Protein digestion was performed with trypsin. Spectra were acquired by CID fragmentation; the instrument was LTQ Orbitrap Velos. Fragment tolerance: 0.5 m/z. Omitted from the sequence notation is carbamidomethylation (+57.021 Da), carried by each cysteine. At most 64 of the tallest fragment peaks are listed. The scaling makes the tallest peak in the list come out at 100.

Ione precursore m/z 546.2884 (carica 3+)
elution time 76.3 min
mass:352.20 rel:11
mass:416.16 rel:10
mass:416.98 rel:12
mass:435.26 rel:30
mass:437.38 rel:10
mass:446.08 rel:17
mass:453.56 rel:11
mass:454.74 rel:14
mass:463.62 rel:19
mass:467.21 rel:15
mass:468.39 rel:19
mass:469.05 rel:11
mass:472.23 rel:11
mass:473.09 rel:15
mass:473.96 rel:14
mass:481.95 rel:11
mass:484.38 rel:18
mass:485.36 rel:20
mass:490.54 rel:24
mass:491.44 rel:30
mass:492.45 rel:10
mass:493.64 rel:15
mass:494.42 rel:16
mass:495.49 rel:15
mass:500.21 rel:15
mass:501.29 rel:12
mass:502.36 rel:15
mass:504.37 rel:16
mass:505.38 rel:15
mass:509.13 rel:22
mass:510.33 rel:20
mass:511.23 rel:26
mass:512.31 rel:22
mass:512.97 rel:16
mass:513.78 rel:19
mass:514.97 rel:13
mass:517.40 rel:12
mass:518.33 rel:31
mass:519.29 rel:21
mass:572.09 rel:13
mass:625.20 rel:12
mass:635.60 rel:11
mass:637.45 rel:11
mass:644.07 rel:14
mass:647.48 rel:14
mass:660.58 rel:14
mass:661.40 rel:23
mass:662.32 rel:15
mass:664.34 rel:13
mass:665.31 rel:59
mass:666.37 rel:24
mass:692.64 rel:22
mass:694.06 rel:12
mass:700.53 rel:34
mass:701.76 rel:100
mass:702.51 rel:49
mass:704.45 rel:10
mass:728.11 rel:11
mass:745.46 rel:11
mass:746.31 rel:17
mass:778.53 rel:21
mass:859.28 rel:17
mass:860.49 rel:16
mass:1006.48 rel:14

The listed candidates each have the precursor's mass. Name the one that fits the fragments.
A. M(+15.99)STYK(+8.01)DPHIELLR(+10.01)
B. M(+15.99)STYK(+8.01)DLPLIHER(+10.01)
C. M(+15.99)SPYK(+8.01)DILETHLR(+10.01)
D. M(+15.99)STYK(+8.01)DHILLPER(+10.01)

Choice C (M(+15.99)SPYK(+8.01)DILETHLR(+10.01)). Matching b and y ions: 5 for A, 5 for B, 11 for C and 6 for D.

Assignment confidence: 99%
Ions assigned:
mz,ion
435.26,y3 +HLR(+10.01)
665.31,y5 +ET
1006.48,y8 +DIL
572.09,y9^2 +K(+8.01)
701.76,y11^2 +PY
745.46,y12^2 +S
746.31,b6
518.33,y4-H2O
467.21,a4
666.37,y5+i